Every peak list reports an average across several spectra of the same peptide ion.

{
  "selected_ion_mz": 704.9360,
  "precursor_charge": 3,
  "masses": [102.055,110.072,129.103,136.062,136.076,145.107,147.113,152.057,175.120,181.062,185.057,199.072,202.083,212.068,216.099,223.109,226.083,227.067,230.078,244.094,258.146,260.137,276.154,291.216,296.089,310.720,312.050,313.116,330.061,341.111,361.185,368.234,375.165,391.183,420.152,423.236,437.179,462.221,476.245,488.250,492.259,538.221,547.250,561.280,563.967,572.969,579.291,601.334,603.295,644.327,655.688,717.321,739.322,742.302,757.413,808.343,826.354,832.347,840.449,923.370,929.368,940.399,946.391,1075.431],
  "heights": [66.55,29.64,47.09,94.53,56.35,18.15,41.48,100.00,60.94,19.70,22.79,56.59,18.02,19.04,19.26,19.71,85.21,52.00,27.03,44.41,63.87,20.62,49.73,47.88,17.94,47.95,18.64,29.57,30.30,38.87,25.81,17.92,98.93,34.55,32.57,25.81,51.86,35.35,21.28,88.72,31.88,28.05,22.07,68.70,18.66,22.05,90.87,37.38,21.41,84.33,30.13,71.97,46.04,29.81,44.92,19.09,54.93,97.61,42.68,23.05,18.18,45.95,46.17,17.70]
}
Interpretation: [iTRAQ4plex]-DDLNDDNENSC[Carbamidomethyl]SS[Phospho]FTR (0.85) / [iTRAQ4plex]-DDLNDDNENSC[Carbamidomethyl]SSFT[Phospho]R (0.05) / [iTRAQ4plex]-DDLNDDNENSC[Carbamidomethyl]S[Phospho]SFTR (0.05)
Theoretical neutral mass: 2111.7861 Da; Order not fixed by the main ion series: N4-D5, N9-S13, F14-T15
Matched peaks under the best match: 175.120 -> y(1)+ +R | 423.236 -> y(3)+ +FT | 260.137 -> b(1)+ +[iTRAQ4plex]-D | 375.165 -> b(2)+ +D | 488.250 -> b(3)+ +L | 717.321 -> b(5)+ +ND | 832.347 -> b(6)+ +D | 946.391 -> b(7)+ +N | 1075.431 -> b(8)+ +E | 492.259 -> y(4)-H3PO4+ | 579.291 -> y(5)-H3PO4+ | 739.322 -> y(6)-H3PO4+ | 826.354 -> y(7)-H3PO4+ | 940.399 -> y(8)-H3PO4+ | 929.368 -> b(7)-NH3+ | 102.055 -> immonium E | 145.107 -> tag ion

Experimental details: The sample originates from Plasmodium falciparum. Which fragmentation method? HCD.